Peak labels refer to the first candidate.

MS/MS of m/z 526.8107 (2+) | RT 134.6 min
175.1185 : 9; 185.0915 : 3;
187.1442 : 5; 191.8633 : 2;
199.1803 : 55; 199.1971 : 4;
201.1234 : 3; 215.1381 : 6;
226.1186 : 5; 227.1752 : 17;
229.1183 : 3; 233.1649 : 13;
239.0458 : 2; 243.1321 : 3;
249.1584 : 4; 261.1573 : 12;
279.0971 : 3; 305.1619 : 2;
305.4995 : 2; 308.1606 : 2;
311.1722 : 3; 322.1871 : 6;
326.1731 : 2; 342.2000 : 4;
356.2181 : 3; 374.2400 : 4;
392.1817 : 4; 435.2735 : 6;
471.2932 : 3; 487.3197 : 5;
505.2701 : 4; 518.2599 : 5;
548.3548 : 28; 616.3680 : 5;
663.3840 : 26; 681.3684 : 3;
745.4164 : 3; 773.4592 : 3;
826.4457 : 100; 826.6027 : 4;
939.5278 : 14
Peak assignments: 175.1185 y1, 322.1871 y2, 435.2735 y3, 548.3548 y4, 663.3840 y5, 826.4457 y6, 939.5278 y7, 227.1752 b2, 505.2701 b4, 305.1619 y2-NH3, 199.1803 a2, 201.1234 int. DL-CO, 229.1183 int. DL, 279.0971 int. YD, 342.2000 int. DLI, 392.1817 int. LYD
Peptide: LLYDLIFR
Probability correct: 99%
Modifications: none
Calculated mass: 1051.6066 Da
Intensity explained: 73%
Backbone bonds with an ion: 7 of 7
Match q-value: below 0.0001
Taxon: Aquifex aeolicus
Residues whose order the peaks leave open: none
Another precursor seems to contribute: FIEGAVETLELLNK, 3+, precursor 525.96. Ions: 261.1573 b2, 374.2400 y3, 487.3197 y4, 518.2599 b5, 616.3680 y5

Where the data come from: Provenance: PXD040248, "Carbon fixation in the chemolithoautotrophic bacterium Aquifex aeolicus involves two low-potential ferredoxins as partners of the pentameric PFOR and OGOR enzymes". The specimen is from Aquifex aeolicus. Sample details: strain: VF5; material: cells; medium: SME mineral medium with H2/CO2 and thiosulfate; time: late exponential phase; extract: soluble fraction. Proteins were proteolysed with trypsin. Instrument = Q Exactive; fragmentation = HCD.